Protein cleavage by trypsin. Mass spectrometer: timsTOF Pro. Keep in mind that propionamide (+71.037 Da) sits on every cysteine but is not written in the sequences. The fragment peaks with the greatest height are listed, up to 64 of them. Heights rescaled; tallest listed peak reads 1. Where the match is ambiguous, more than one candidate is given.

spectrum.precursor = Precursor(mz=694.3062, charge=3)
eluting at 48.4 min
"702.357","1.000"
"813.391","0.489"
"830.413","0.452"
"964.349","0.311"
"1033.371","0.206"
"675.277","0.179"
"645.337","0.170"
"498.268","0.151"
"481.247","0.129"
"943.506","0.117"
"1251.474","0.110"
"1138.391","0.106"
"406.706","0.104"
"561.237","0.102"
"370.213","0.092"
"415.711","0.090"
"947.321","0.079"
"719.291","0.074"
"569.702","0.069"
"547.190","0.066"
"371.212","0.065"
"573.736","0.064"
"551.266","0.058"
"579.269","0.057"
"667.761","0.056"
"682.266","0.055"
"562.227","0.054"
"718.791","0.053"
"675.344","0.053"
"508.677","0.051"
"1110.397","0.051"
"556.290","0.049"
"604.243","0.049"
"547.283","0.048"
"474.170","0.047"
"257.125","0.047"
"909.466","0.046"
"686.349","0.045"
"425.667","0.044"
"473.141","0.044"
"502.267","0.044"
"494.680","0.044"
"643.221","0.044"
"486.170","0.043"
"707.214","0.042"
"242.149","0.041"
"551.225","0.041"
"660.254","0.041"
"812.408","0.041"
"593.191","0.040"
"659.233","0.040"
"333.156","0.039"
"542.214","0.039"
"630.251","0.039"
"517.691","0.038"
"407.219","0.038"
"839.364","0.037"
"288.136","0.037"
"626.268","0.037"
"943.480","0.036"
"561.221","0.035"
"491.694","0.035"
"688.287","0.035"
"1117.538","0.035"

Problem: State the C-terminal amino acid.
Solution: Residue: histidine (H).

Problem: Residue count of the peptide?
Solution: 16 residues long.

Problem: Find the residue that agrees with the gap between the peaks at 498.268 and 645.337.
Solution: For a gap of 147.069, the match is phenylalanine (F), with residue mass 147.068.

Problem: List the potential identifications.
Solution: KECENCDCLQGFQLTH
Conf.: 0.99
Runners-up: none

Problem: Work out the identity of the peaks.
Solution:
y6 702.357
y7-NH3 813.391
y7 830.413
b7 964.349
b5 675.277
y5 645.337
y4 498.268
y4-NH3 481.247
y8 943.506
b9 1251.474
b8 1138.391
y7-H2O(2+) 406.706
b4 561.237
y3 370.213
y7(2+) 415.711
b7-NH3 947.321
b11(2+) isotope 719.291
b8(2+) 569.702
b11(2+) 718.791
a8 1110.397
b7-NH3(2+) 474.170
y2 257.125
internal-LQ 242.149
y7-H2O 812.408
internal-QGF 333.156
internal-CL 288.136
p-H2O(3+) 688.287
y9 1117.538

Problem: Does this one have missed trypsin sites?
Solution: Yes; the enzyme missed 1, after K1.

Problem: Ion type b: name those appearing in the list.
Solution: b4, b5, b7, b8, b9 and b11.

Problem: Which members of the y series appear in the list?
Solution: y2, y3, y4, y5, y6, y7, y8 and y9.

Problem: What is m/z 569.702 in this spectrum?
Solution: m/z: 569.702 | Ion: b8(2+) | Description: the first 8 residues (KECENCDC), charge 2+